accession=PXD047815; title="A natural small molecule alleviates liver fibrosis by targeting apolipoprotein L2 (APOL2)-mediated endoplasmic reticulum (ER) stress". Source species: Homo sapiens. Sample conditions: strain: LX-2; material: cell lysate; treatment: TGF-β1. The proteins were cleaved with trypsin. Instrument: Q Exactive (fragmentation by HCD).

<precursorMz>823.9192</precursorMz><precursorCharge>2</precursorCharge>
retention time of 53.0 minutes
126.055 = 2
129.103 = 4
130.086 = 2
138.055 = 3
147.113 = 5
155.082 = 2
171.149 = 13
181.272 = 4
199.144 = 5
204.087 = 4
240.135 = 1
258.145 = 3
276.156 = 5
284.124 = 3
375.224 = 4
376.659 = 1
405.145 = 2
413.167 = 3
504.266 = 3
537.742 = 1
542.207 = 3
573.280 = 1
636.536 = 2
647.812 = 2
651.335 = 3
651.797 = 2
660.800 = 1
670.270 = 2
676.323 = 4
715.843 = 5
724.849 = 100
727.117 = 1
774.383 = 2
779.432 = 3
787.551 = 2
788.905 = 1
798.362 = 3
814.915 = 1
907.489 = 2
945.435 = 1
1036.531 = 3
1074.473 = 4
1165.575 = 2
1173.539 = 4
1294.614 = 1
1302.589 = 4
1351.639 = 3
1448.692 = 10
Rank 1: VVPGEEEQKFEVEK (near certain)
Calculated monoisotopic mass: 1645.8199 Da
Error: +2.4 ppm
Share of listed intensity explained: 81%
Cleavages seen: 13 of 13
Residues the ladder does not order: none
Peak identities: 147.113 = y1 | 276.156 = y2 | 375.224 = y3 | 504.266 = y4 | 651.335 = y5 | 779.432 = y6 | 907.489 = y7 | 1036.531 = y8 | 1165.575 = y9 | 1294.614 = y10 | 647.812 = y10(2+) | 1351.639 = y11 | 676.323 = y11(2+) | 1448.692 = y12 | 724.849 = y12(2+) | 774.383 = y13(2+) | 199.144 = b2 | 129.103 = y1-H2O | 130.086 = y1-NH3 | 258.145 = y2-H2O | 715.843 = y12-H2O(2+) | 171.149 = a2 | 814.915 = parent-H2O(2+) | 155.082 = int(PG) | 284.124 = int(PGE) | 413.167 = int(PGEE) | 542.207 = int(PGEEE) | 670.270 = int(PGEEEQ)